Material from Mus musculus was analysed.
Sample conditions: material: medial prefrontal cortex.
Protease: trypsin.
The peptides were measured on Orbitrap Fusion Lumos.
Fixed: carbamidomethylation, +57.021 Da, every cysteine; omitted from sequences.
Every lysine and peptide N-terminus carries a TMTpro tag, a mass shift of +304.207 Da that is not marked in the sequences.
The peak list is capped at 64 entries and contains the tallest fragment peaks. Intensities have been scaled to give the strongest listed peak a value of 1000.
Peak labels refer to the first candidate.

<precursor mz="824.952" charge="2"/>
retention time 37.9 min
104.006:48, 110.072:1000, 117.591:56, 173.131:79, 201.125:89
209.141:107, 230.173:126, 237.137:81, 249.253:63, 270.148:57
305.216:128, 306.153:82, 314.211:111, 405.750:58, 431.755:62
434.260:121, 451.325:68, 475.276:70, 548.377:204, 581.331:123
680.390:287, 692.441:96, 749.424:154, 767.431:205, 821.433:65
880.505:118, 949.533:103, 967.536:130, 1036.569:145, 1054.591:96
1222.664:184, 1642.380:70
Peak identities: {"b1 +E": 434.260, "b2 +F": 581.331, "b3 +V": 680.390, "b4 +S": 767.431, "b5 +I": 880.505, "b6 +S": 967.536, "b7 +S": 1054.591, "b9 +PA": 1222.664, "b4-H2O": 749.424, "b6-H2O": 949.533, "b7-H2O": 1036.569, "int(SI-CO)": 173.131, "int(SI)": 201.125, "int(HV-CO)": 209.141, "int(HV)": 237.137, "Imm-H": 110.072, "cleaved tag": 305.216}
Top candidate: EFVSISSPAHVAT (0.99)
Mods: only the fixed ones
Theoretical neutral mass: 1647.8793 Da
Matched intensity: 72%
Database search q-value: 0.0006
From protein: E3 ubiquitin-protein ligase CBL (Cbl, P22682)
Protein positions: 901-913
Observed mass: 1647.889 Da